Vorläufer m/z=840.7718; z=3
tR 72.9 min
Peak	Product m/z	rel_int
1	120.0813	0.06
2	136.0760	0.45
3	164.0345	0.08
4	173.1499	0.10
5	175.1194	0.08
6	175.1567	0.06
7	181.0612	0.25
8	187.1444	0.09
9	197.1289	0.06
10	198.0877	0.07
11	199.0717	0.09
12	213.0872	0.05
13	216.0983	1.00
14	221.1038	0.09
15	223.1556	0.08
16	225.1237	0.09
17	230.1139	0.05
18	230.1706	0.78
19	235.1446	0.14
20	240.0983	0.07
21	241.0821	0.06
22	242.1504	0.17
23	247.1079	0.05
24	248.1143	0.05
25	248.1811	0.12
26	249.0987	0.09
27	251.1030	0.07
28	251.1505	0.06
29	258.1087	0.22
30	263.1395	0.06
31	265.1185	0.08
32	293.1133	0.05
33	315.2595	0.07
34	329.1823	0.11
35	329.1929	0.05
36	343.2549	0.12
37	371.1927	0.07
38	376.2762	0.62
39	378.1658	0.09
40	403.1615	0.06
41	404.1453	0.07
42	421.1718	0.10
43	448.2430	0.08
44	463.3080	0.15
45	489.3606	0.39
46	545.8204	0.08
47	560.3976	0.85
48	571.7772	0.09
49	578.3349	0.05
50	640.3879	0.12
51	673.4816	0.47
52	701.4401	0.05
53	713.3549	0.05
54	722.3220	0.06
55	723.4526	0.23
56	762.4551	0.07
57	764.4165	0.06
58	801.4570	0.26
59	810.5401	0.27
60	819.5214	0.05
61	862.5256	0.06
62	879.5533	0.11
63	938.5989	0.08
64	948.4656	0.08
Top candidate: [TMT6plex]-SMPTSQSHGSLTAELWDSK[TMT6plex], probability 90%
PTMs: a TMT 6/10/11-plex tag on the N-terminus and a TMT 6/10/11-plex tag on K19
Calculated monoisotopic mass: 2519.2732 Da
Mass error: +8.1 ppm
Explained intensity: 21%
Bonds covered: 7 of 18
Source protein: Protein PRRC2C (Prrc2c, Q3TLH4)
Neutral mass: 2519.294 Da
Ion assignments: 223.1556 [y(2)-H2O²⁺], 230.1706 [tag ion], 376.2762 [y(1)], 448.2430 [b(2)], 463.3080 [y(2)], 571.7772 [b(9)²⁺], 578.3349 [y(3)], 713.3549 [b(12)-H2O²⁺], 764.4165 [y(4)], 948.4656 [b(7)]

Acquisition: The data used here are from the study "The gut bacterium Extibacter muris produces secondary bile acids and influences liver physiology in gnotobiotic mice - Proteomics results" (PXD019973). The sample is from Mus musculus. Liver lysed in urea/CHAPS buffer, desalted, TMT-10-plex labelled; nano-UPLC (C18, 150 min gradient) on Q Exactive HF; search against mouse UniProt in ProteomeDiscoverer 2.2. Recorded for this sample: material: liver. enzyme=trypsin. Mass spectrometer used: Q Exactive HF.